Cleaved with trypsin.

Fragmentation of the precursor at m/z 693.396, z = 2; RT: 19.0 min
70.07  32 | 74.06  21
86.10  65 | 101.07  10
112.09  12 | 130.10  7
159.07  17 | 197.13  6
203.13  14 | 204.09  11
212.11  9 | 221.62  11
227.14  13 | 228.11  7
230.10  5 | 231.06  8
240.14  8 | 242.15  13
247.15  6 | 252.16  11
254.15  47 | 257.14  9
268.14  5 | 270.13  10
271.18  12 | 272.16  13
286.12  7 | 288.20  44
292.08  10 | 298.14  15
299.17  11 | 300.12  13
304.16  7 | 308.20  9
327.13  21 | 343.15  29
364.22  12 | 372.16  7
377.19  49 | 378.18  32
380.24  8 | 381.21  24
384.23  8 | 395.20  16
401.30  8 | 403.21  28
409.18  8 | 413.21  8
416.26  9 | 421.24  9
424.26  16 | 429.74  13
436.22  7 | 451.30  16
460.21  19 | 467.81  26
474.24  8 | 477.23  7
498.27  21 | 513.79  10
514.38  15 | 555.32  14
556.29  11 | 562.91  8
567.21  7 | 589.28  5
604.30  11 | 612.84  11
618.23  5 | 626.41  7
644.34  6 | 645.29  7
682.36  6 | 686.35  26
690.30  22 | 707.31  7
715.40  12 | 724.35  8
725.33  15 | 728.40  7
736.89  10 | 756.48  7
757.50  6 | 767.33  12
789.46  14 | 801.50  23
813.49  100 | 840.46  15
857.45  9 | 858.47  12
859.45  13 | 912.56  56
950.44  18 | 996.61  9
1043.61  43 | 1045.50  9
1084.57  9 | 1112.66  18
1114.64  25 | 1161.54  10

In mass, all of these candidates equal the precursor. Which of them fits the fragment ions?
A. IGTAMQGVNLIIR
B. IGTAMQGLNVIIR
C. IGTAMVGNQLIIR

C
b and y ions matched: 8 for A, 7 for B and 10 for C.

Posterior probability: 99%
Fragment matches:
m/z 288.20: y2
m/z 401.30: y3
m/z 514.38: y4
m/z 756.48: y6
m/z 813.49: y7
m/z 912.56: y8
m/z 1043.61: y9
m/z 1114.64: y10
m/z 272.16: b3
m/z 474.24: b5
m/z 271.18: y2-NH3
m/z 513.79: y9-NH3++
m/z 254.15: b3-H2O
m/z 413.21: internal GNQL
m/z 74.06: imm T
m/z 101.07: imm Q
m/z 112.09: imm R-NH3